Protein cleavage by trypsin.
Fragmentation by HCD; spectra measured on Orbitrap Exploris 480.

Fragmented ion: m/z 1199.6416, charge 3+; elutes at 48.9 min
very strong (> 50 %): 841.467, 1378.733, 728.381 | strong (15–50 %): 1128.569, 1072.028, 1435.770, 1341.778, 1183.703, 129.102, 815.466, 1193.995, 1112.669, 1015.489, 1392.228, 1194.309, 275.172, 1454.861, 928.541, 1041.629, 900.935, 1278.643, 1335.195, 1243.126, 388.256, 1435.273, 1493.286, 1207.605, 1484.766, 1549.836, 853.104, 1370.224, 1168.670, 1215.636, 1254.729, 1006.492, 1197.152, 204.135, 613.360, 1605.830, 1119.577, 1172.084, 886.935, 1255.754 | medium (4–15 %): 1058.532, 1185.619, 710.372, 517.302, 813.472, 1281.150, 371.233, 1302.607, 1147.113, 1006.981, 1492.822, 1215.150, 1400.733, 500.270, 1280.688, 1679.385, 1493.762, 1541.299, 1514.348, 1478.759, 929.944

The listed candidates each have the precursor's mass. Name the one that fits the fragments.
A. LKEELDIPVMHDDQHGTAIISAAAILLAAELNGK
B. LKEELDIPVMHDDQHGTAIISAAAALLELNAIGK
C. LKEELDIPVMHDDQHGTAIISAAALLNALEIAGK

C fits best. Match counts for b and y ions: 27 for A, 25 for B and 30 for C.

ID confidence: very strong
Identified fragments:
b(7)	841.467
y(27)(2+)	1378.733
b(6)	728.381
b(20)(2+)	1128.569
b(19)(2+)	1072.028
y(28)(2+) 13C	1435.770
y(14)	1341.778
y(12)	1183.703
y(1)-H2O	129.102
y(8)	815.466
y(11)	1112.669
b(18)(2+)	1015.489
y(3)	275.172
y(15)	1454.861
y(9)	928.541
y(10)	1041.629
b(15)(2+)	900.935
b(24)(2+)	1278.643
b(25)(2+)	1335.195
b(23)(2+)	1243.126
y(4)	388.256
y(28)(2+)	1435.273
b(22)(2+)	1207.605
y(27)-NH3(2+)	1370.224
y(13)	1254.729
b(18)-H2O(2+)	1006.492
y(2)	204.135
b(5)	613.360
b(20)-H2O(2+)	1119.577
b(21)(2+)	1172.084
b(6)-H2O	710.372
y(5)	517.302
a(7)	813.472
b(3)	371.233
b(18)-NH3(2+)	1006.981
y(24)(2+)	1215.150
b(4)	500.270
y(25)(2+)	1280.688